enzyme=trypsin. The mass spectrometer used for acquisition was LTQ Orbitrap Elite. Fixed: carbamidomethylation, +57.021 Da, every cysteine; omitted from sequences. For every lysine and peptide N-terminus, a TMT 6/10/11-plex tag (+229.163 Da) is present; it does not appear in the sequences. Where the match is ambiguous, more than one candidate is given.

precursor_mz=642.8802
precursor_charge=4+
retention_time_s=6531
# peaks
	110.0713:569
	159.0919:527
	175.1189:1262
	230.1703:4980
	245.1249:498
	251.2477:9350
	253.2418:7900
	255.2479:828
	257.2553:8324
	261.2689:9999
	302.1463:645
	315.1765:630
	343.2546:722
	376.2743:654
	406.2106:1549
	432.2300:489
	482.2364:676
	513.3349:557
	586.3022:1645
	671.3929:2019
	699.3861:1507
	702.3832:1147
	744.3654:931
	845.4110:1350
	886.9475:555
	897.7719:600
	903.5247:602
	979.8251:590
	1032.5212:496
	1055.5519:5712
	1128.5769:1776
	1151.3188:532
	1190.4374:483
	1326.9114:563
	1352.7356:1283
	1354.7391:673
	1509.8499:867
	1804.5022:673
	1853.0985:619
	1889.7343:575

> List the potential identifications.
IETEKPKPITYVYGSR
Chance of being right: 0.99

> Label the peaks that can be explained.
y9 1055.5519, cleaved tag 230.1703, y7 845.4110, y1 175.1189, b4 702.3832, y6 744.3654, y11 1509.8499, b1 343.2546, y4 482.2364, y3-NH3 302.1463, y2-NH3 245.1249

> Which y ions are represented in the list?
y1, y4, y6, y7, y9 and y11.